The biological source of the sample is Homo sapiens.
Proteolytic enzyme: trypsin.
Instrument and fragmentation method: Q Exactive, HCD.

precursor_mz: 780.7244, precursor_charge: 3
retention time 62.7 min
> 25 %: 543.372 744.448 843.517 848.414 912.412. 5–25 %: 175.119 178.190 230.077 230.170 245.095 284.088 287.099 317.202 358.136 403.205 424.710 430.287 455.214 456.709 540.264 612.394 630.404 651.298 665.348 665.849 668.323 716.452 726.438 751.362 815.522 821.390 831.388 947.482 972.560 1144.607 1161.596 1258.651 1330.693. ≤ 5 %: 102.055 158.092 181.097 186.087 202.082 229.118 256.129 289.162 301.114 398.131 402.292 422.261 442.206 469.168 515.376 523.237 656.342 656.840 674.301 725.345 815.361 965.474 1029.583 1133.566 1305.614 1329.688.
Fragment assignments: {"848.414": "y7-CH4SO", "744.448": "b5", "543.372": "b3", "843.517": "b6", "912.412": "y7", "630.404": "b4", "430.287": "b2", "972.560": "b7", "424.710": "y7-CH4SO(2+)", "456.709": "y7(2+)", "540.264": "y4", "1144.607": "b9", "668.323": "y5", "403.205": "y3", "230.170": "tag ion", "726.438": "b5-H2O", "612.394": "b4-H2O", "358.136": "internal GDNA", "947.482": "y8-CH4SO", "1258.651": "b10", "751.362": "y6-CH4SO", "317.202": "b1", "175.119": "y1", "815.522": "a6", "287.099": "internal GDN", "716.452": "a5", "245.095": "internal PM[Oxidation]", "651.298": "y5-NH3", "1330.693": "b11 iso1", "230.077": "internal DN", "402.292": "a2", "523.237": "y4-NH3", "202.082": "internal SN", "186.087": "internal NA", "1329.688": "b11", "289.162": "y2", "158.092": "y1-NH3", "515.376": "a3", "229.118": "internal VE", "1029.583": "b8", "301.114": "internal DNA", "102.055": "imm E", "815.361": "y6"}
Matches:
1. [TMT6plex]-SLLSNVEGDNAVPM[Oxidation]QHNNR, probability 90%
2. [TMT6plex]-SLLSNVEGDNAVP[Oxidation]MQHNNR, probability 5%
Localization is not certain.
Mods: a TMT 6/10/11-plex tag on the N-terminus and oxidation on M14; Chemical formula: C93[13C]4H159N30[15N]O34S; Theoretical neutral mass: 2339.1491 Da; Backbone bonds with an ion: 18 of 18; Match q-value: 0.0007; Taxon: Homo sapiens